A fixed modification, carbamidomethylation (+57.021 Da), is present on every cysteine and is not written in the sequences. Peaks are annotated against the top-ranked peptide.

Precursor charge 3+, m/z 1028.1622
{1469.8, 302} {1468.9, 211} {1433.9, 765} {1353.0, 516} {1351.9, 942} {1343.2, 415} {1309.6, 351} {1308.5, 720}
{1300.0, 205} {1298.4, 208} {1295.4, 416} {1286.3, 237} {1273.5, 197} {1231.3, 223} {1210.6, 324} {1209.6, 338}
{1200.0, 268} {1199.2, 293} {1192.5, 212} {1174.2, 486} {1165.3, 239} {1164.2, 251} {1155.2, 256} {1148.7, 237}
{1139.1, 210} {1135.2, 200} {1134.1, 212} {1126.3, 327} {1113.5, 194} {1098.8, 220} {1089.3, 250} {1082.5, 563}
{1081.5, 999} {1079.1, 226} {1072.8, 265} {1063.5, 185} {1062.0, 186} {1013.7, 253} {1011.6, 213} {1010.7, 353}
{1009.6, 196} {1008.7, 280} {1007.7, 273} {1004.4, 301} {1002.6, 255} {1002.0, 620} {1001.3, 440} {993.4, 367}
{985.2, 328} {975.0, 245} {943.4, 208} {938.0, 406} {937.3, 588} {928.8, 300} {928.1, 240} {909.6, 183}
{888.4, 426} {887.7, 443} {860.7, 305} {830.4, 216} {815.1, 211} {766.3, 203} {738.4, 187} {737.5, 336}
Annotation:
737.5,y6
738.4,y6 13C
888.4,b15^2
909.6,y8
937.3,b16^2
1001.3,b17^2
1063.5,y10-H2O
1081.5,y10
1082.5,y10 13C
1192.5,y11-NH3
1209.6,y11
1210.6,y11 13C
1286.3,b23-H2O^2
1295.4,b23^2
1308.5,y12
1309.6,y12 13C
1351.9,b24^2
1468.9,b26^2
Possible identities:
1. TMKLEQEFGEYFTAVVQGDTANEIYAK (0.90)
Modified residues: none
Mass error: +0.2 ppm
Share of listed intensity explained: 36%
Bonds covered: 8 of 26

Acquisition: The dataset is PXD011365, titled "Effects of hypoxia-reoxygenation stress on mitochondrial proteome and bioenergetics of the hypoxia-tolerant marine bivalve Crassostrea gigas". Material from Magallana gigas was analysed. Sample details: material: gill mitochondria; extract: phosphoprotein-enriched mitochondrial proteins. Digested with trypsin. The fragment scans are low resolution (about ±0.5 m/z).